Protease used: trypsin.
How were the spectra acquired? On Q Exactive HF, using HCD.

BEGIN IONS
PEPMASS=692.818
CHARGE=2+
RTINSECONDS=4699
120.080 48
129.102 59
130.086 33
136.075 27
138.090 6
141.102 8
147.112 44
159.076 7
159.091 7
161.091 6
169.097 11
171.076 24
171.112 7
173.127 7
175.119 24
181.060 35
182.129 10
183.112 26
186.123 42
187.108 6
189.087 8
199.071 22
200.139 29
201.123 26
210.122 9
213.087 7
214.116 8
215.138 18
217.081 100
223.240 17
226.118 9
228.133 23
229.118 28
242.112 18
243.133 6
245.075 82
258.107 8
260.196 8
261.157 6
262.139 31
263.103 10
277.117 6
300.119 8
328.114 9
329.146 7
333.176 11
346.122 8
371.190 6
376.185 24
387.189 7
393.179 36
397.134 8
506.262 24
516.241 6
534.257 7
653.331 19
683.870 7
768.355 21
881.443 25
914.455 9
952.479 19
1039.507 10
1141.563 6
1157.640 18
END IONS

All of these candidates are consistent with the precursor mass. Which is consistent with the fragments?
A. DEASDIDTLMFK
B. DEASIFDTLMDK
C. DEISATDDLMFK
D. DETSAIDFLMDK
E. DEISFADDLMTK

D, i.e. DETSAIDFLMDK. The b and y ion matches total 2 for A, 5 for B, 4 for C, 11 for D and 2 for E.

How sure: almost certain
Identified fragments: 120.080 [immonium F]; 129.102 [y1-18]; 130.086 [y1-17]; 147.112 [y1]; 159.076 [int(SA)]; 161.091 [int(TS-28)]; 171.076 [int(TS-18)]; 189.087 [int(TS)]; 201.123 [int(ID-28)]; 217.081 [a2]; 229.118 [int(ID)]; 245.075 [b2]; 261.157 [int(FL)]; 262.139 [y2]; 263.103 [int(DF)]; 328.114 [b3-18]; 346.122 [b3]; 376.185 [int(IDF)]; 387.189 [int(SAID)]; 393.179 [y3]; 506.262 [y4]; 653.331 [y5]; 768.355 [y6]; 881.443 [y7]; 952.479 [y8]; 1039.507 [y9]